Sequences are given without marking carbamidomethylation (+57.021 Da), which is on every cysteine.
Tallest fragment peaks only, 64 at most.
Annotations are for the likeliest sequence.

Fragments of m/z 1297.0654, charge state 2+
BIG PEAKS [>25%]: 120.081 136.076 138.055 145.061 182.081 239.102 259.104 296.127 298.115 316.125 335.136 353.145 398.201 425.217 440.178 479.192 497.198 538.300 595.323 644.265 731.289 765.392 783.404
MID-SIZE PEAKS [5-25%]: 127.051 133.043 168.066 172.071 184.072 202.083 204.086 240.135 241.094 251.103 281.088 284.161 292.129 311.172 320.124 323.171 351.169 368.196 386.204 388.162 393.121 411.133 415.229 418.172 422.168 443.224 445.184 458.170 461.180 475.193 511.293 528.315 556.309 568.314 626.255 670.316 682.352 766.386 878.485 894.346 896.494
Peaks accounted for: y1 (182.081); y2 (239.102); y3 (296.127); y4 (353.145); y5 (440.178); y6 (497.198); y7 (644.265); y8 (731.289); b5 (386.204); b6 (443.224); b7 (556.309); y4-H2O (335.136); y5-H2O (422.168); y6-H2O (479.192); y7-H2O (626.255); b3-H2O (240.135); b4-H2O (311.172); b5-H2O (368.196); b6-H2O (425.217); b7-H2O (538.300); b8-H2O (595.323); b9-H2O (682.352); b10-H2O (783.404); b11-H2O (896.494); a6 (415.229); a7 (528.315); GS-H2O internal (127.051); GS internal (145.061); GGG internal (172.071); GGS-H2O internal (184.072); GGS internal (202.083); SY internal (251.103); GSGG internal (259.104); SFG internal (292.129); SCY-H2O internal (393.121); SCY internal (411.133); F immonium (120.081); C(cam) immonium (133.043); Y immonium (136.076)
Ranking:
* LGSAGGLGSTLGGSSYSSCYSFGSGGGY | high, 90%
Modifications: only the fixed ones | Molecular formula: C110H161N29O42S | Calculated mass: 2592.1075 Da | Precursor mass error: +3.4 ppm | Intensity explained: 72% | Protein match: Keratin, type I cytoskeletal 17 (KRT17, Q04695) | Location: 42-69

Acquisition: The origin of the sample is Homo sapiens. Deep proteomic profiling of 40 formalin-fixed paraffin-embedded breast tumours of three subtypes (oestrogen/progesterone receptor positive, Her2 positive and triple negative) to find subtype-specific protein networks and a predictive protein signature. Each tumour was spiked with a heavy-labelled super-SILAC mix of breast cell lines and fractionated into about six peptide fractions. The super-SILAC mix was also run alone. The sample: material: breast tumour tissue (FFPE) spiked with super-SILAC mix. Fragmentation used: HCD.